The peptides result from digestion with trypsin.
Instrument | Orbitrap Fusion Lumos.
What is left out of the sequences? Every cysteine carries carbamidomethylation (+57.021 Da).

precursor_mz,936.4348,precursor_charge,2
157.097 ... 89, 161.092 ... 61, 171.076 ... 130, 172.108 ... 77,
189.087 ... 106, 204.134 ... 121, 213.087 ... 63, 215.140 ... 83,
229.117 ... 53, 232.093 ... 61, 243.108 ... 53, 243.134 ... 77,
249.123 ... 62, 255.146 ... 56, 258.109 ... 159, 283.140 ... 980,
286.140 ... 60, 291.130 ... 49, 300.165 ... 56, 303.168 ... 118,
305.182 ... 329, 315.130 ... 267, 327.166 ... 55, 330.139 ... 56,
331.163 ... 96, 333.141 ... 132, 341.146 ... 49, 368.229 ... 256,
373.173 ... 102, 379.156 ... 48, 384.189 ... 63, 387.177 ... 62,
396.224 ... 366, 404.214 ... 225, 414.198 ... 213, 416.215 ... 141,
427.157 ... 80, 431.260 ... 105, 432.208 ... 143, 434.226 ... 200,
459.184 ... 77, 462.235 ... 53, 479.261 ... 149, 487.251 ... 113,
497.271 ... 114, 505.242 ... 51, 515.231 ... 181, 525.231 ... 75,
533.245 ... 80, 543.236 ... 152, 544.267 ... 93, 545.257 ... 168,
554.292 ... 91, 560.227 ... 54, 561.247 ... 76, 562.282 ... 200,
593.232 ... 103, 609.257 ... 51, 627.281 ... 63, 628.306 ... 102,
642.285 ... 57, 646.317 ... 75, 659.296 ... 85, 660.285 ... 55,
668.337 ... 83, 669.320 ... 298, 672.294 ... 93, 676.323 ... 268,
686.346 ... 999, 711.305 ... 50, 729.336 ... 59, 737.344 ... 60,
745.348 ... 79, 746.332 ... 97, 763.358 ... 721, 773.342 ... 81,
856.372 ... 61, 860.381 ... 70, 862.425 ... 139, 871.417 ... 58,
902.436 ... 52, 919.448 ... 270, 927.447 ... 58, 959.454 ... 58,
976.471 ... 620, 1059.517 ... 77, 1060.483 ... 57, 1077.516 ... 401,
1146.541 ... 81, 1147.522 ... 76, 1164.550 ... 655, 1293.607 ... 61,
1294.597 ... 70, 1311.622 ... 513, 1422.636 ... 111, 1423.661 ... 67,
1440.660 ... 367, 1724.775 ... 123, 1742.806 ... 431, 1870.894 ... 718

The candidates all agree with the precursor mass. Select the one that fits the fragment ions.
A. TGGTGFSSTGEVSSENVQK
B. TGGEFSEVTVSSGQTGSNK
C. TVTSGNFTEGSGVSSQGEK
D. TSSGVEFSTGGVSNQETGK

Candidate D: TSSGVEFSTGGVSNQETGK. Matches (b and y ions) = 1 for A, 1 for B, 0 for C and 17 for D.

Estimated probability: 99%
Fragment assignments: [(763.358, "y7"), (1164.550, "y12"), (976.471, "y10"), (1311.622, "y13"), (1077.516, "y11"), (1440.660, "y14"), (305.182, "y3"), (919.448, "y9"), (676.323, "y6"), (315.130, "b4-H2O"), (404.214, "a5"), (414.198, "b5-H2O"), (434.226, "y4"), (562.282, "y5"), (545.257, "y5-NH3"), (258.109, "b3-H2O"), (543.236, "b6-H2O"), (432.208, "b5"), (416.215, "y4-H2O"), (862.425, "y8"), (333.141, "b4"), (171.076, "b2-H2O"), (204.134, "y2"), (189.087, "b2"), (373.173, "int SGVE"), (746.332, "y7-NH3"), (331.163, "int SSGV"), (544.267, "y5-H2O"), (157.097, "int GV"), (659.296, "y6-NH3"), (1146.541, "y12-H2O"), (745.348, "y7-H2O"), (459.184, "int SNQE"), (1147.522, "y12-NH3"), (561.247, "b6"), (1294.597, "y13-NH3"), (161.092, "a2"), (232.093, "int SSG"), (1293.607, "y13-H2O"), (286.140, "int GVE"), (1060.483, "y11-NH3"), (330.139, "int SNQ"), (229.117, "int VE"), (243.108, "int NQ")]